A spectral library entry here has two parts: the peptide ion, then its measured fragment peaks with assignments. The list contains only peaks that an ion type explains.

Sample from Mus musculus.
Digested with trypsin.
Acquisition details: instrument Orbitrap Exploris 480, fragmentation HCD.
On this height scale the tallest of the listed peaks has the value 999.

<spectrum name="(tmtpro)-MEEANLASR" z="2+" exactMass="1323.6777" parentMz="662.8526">
<mz_array>175.1204 879.4282 631.3568 765.3846 694.3462 760.4005 158.0937 889.4452 436.2583 565.3027 305.2167 245.1263 333.1910 543.2930 446.2761 992.5147 262.1534 316.1644 653.8447 560.3192 157.1097 408.2636 1063.5498</mz_array>
<intensity_array>999 217 201 160 158 139 132 87 77 71 68 63 60 56 55 50 49 42 39 36 35 32 31</intensity_array>
<ann>"y1" "b5" "y6" "b4" "b3" "y7" "y1-NH3" "y8" "b1" "b2" "tag ion" "y2-NH3" "y3" "y5-NH3" "y4" "b6" "y2" "y3-NH3" "precursor-H2O^2" "y5" "y1-H2O" "a1" "b7"</ann>
</spectrum>
Confidence: high

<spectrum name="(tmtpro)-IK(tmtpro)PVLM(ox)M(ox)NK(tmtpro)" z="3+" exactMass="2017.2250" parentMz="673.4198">
<mz_array>418.3018 305.2161 451.3236 425.8073 580.4109 390.3064 523.8688 648.4063 1104.6519 850.6104 565.3683 908.5273 795.4429 653.9299 652.0899</mz_array>
<intensity_array>999 888 785 655 599 570 533 444 422 377 329 239 229 226 180</intensity_array>
<ann>"b1" "tag ion" "y1" "b2^2" "b5^2" "a1" "b4^2" "y3-CH4SO" "y7-CH4SO" "b2" "y2" "y5-CH4SO" "y4-CH4SO" "b6^2" "precursor-CH4SO^3"</ann>
</spectrum>
Confidence: high

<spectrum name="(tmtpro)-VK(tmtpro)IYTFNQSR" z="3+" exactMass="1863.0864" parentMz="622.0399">
<mz_array>175.1205 305.2165 915.4420 752.3741 404.2874 1028.5254 556.8751 651.3251 136.0769 120.0817 730.9184 607.3988 487.2303</mz_array>
<intensity_array>999 560 528 456 398 338 337 308 302 280 271 227 207</intensity_array>
<ann>"y1" "tag ion" "y7" "y6" "b1" "y8" "b4^2" "y5" "imm(Y)" "imm(F)" "y9^2" "b5^2" "y4-NH3"</ann>
</spectrum>
Confidence: high